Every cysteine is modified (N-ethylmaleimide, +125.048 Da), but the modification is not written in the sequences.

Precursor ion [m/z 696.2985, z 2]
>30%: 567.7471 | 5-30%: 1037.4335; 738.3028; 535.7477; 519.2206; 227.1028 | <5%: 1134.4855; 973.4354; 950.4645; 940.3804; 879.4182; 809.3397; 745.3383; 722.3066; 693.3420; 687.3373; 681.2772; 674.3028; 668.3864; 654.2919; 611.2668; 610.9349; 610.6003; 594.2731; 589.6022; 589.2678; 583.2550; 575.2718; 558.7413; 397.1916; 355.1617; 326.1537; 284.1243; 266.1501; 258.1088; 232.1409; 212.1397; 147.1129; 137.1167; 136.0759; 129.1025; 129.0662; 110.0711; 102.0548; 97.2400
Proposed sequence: AGEPPMAGGGM(+15.99)GMGR
Confidence: 55%
Other possibilities: AGEPPMAGGGMGM(+15.99)GR (45%)
Species: Drosophila melanogaster | Observed mass: 1390.582 Da
Peak labels (best match): imm(E) at 102.0548; b2 at 129.0662; EP internal at 227.1028; y2 at 232.1409; b3 at 258.1088; GEP internal at 284.1243; PPM internal at 326.1537; b4 at 355.1617; PPMA internal at 397.1916; y11(2+) at 519.2206; y12-CH4SO(2+) at 535.7477; y12(2+) at 567.7471; b6 at 583.2550; b7 at 654.2919; y8-CH4SO at 674.3028; y7 at 681.2772; y8 at 738.3028; y9-CH4SO at 745.3383; y9 at 809.3397; y10 at 940.3804; y11-CH4SO at 973.4354; y11 at 1037.4335; y12 at 1134.4855

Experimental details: Organism of origin: Drosophila melanogaster. Sample conditions: strain: S2R+; material: cells; silac mix: Hakai knockdown (heavy) vs lacZ control knockdown (light), forward. The digesting enzyme was trypsin. MS2 spectra: HCD, acquired on Q Exactive Plus.